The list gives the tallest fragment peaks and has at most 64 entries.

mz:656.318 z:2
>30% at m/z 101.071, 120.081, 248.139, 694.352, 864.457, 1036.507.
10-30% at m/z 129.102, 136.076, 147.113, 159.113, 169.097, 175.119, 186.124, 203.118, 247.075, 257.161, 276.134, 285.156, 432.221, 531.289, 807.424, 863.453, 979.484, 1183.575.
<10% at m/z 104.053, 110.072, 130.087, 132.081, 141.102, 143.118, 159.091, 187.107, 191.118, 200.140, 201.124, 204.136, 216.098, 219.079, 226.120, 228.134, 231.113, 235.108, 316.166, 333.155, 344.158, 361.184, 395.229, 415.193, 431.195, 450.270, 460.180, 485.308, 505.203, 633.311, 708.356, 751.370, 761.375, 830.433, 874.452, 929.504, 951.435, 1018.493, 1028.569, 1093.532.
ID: [+57.0215]-AFGDGLYVAGER (80%)
Neutral mass: 1310.621 Da
Interpreted peaks: 101.071 a1, 120.081 immonium F, 136.076 immonium Y, 175.119 y1, 228.134 internal VAG, 248.139 a2, 276.134 b2, 333.155 b3, 344.158 y3-17, 361.184 y3, 415.193 y4-17, 432.221 y4, 505.203 b5, 531.289 y5, 694.352 y6, 864.457 y8, 979.484 y9, 1018.493 y10-18, 1036.507 y10, 1183.575 y11

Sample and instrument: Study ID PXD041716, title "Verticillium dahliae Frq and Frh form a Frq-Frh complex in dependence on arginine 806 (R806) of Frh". Species sampled: Verticillium dahliae JR2. Conditions of this sample: strain: JR2; material: mycelium; medium: simulated xylem medium; time: 2 days; extract: GFP pull-down eluate. Proteins were digested with trypsin. Analysis was carried out on Q Exactive HF. Processing: isotope clusters collapsed and converted to charge 1; other peaks left as measured.